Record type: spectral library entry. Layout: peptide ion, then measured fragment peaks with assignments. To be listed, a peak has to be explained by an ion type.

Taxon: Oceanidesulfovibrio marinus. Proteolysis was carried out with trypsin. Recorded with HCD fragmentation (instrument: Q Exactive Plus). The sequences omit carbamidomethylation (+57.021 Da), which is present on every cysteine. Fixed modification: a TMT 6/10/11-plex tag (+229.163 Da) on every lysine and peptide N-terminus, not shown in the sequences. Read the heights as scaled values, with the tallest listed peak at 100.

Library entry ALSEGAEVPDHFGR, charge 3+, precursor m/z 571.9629
102.055 27 imm E
110.071 82 imm H
158.092 7 y1-NH3
173.092 7 internal-AE-CO
175.119 14 y1
201.087 7 internal-AE
213.087 7 internal-PD
230.170 9 tag ion
232.140 11 y2
258.637 12 y4++
355.671 8 y6-H2O++
364.677 61 y6++
379.209 14 y3
414.212 8 y7++
414.291 10 b2
501.322 9 b3
516.267 50 y4
630.366 11 b4
631.291 12 y5
687.388 42 b5
728.347 100 y6
758.423 38 b6
827.417 8 y7
859.473 7 a7
887.467 69 b7
986.542 9 b8
Match confidence: high

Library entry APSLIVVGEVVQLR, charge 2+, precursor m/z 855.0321
158.092 3 y1-NH3
175.119 19 y1
185.092 6 internal-PS
230.170 49 tag ion
271.177 3 y2-NH3
273.212 36 a1
298.175 5 internal-PSL
301.207 100 b1
411.259 5 internal-PSLI
485.291 5 b3
598.374 12 b4
614.395 9 y5
711.459 13 b5
800.459 14 y7
810.526 10 b6
846.027 4 parent-H2O++
899.530 10 y8
909.598 6 b7
998.598 13 y9
1095.661 6 b9
1111.680 8 y10
1408.850 45 y13
Match confidence: high

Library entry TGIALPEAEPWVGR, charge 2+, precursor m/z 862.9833
175.119 35 y1
230.170 100 tag ion
232.140 10 y2
303.222 10 a1
331.216 24 b1
388.239 25 b2
473.328 69 a3
501.323 50 b3
572.359 85 b4
614.340 91 y5
657.450 37 a5
685.443 97 b5
814.421 26 y7
853.973 23 parent-H2O++
911.542 11 b7
982.579 10 b8
1040.515 77 y9
1111.618 40 b9
1153.596 18 y10
1224.634 29 y11
1394.741 16 b11
Match confidence: high

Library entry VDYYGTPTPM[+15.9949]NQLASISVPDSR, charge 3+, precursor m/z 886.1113
136.075 6 imm Y
171.113 6 internal-TP-CO
175.119 9 y1
181.097 8 internal-TP-H2O
199.107 5 internal-TP
230.170 7 tag ion
243.108 7 internal-NQ
245.095 18 internal-PM[+15.9949]
262.150 100 y2
301.243 4 a1
329.238 8 b1
356.192 4 internal-NQL
359.138 10 internal-PM[+15.9949]N
444.265 15 b2
457.203 8 y4-NH3
474.230 94 y4
487.196 21 internal-PM[+15.9949]NQ
573.299 13 y5
600.280 8 internal-PM[+15.9949]NQL
607.327 12 b3
660.330 40 y6
671.317 4 internal-PM[+15.9949]NQLA
685.296 5 internal-PTPM[+15.9949]NQ
757.370 4 y14-NH3++
765.881 11 y14++
766.381 12 y14++ M+1
770.391 16 b4
773.414 15 y7
827.412 15 b5
860.447 33 y8
910.449 11 b6-H2O
928.460 58 b6
931.483 41 y9
1044.568 20 y10
1098.565 5 a8
1108.548 12 b8-H2O
1126.561 47 b8
1172.624 3 y11
1286.669 6 y12
Match confidence: high

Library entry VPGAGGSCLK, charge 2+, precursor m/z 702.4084
155.081 2 internal-PG
226.117 2 internal-PGA
230.170 49 tag ion
301.243 46 a1
329.238 100 b1
376.275 9 y1
427.193 1 internal-PGAGGS
483.312 1 b3
489.359 3 y2
529.286 1 y9-H2O++
538.292 41 y9++
554.349 2 b4
649.388 3 y3
693.401 2 parent-H2O++
736.421 2 y4
793.444 3 y5
850.466 6 y6
921.494 1 y7
978.522 2 y8
1057.566 2 y9-H2O
1075.576 74 y9
Match confidence: high

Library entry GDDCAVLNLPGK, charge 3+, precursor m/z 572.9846
133.043 2 imm C(cam)
185.164 1 internal-VL-CO
200.139 6 internal-LN-CO
213.160 2 internal-VL
228.134 15 internal-LN
230.170 9 tag ion
265.678 33 y3++
327.202 2 internal-VLN
341.218 1 internal-LNL
374.225 1 a2
376.275 17 y1
433.296 21 y2
517.244 5 b3
530.349 100 y3
643.436 4 y4
677.276 7 b4
720.318 5 a5
740.451 2 y5-NH3
748.313 40 b5
757.477 5 y5
819.386 4 a6
847.381 34 b6
853.532 2 y6-NH3
870.560 2 y6
960.466 8 b7
1046.512 1 a8
1074.508 12 b8
1187.594 1 b9
Match confidence: high